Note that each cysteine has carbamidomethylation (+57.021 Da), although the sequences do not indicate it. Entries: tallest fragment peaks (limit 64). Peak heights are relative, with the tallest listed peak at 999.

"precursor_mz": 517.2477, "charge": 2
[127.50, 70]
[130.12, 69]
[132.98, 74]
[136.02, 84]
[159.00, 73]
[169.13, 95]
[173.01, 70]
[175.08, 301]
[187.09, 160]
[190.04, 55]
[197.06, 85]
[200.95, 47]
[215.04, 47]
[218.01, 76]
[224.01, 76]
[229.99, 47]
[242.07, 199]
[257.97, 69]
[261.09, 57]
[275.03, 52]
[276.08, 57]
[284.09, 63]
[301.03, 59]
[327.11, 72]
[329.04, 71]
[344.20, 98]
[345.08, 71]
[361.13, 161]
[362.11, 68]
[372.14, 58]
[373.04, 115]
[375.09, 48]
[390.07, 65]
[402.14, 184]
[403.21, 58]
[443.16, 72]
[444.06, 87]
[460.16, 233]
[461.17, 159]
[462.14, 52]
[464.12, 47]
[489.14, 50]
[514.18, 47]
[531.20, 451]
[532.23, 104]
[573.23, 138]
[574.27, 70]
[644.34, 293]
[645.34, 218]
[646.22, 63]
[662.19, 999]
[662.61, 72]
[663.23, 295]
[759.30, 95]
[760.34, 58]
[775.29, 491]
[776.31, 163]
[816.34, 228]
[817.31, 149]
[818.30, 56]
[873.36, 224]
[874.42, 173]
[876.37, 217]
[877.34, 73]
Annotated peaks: 175.08 = y1; 361.13 = y2; 460.16 = y3; 573.23 = y4; 644.34 = y5; 759.30 = y6; 816.34 = y7; 873.36 = y8; 218.01 = b2; 275.03 = b3; 390.07 = b4; 132.98 = a1; 190.04 = a2; 159.00 = immonium W; 760.34 = y6 isotope; 817.31 = y7 isotope
Call: CGGDAIVWR
Confidence in the match: 0.99
Mods: only the fixed ones | Chemical formula: C44H68N14O13S | Monoisotopic mass: 1032.4811 Da | Error: -0.2 ppm | Intensity explained: 27% | From protein: Cob(I)yrinic acid a,c-diamide adenosyltransferase (Tery_4685, Q10VS5) | Location: 266-274 | Measured neutral mass: 1032.481 Da

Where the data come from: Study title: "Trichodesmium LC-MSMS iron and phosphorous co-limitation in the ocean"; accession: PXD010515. Taxonomy: Trichodesmium erythraeum IMS101. Sample conditions: strain: IMS101. Proteolysis was carried out with trypsin. Source instrument: Orbitrap Fusion. Fragment masses are of low resolution, good to about 0.5 m/z.